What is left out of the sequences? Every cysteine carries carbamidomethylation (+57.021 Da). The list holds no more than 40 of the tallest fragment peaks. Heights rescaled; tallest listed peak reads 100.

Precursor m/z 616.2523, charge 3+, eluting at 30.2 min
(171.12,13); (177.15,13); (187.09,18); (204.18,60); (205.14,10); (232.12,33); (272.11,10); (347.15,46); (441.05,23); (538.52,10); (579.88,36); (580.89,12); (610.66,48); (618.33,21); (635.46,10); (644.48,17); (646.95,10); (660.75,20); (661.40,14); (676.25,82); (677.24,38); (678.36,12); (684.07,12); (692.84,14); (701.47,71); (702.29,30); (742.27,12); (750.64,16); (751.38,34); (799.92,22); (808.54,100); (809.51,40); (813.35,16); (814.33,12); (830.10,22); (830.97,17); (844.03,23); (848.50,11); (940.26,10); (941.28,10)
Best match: CADVNECNAHPCFPR - 99%
PTMs: only the fixed ones
Calculated monoisotopic mass: 1845.7345 Da
Explained intensity: 58%
Cleavages seen: 9 of 14
From protein: Cartilage oligomeric matrix protein (COMP, A0A8D2BJ94)
Taxon: Sus scrofa
Measured neutral mass: 1845.735 Da
Order taken from the database: C7-A9, P11-F13, P14-R15
Fragment matches: 808.54 y13^2+, 676.25 y5, 701.47 y11^2+, 204.18 a2, 610.66 p-H2O^3+, 347.15 b3, 677.24 y5 iso1, 579.88 y9^2+, 232.12 b2, 844.03 y14^2+, 644.48 y10^2+, 813.35 y6, 750.64 y12^2+, 272.11 y2

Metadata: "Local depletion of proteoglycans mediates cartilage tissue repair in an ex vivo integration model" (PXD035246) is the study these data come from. The material is from Sus scrofa domesticus. Sample conditions: material: articular cartilage explant; medium: SILAC DMEM with 10% dialyzed FBS, heavy arginine and lysine. The protease used was trypsin. Fragmentation was carried out by HCD, with Orbitrap Fusion Lumos as the instrument. Fragment masses are of low resolution, good to about 0.5 m/z.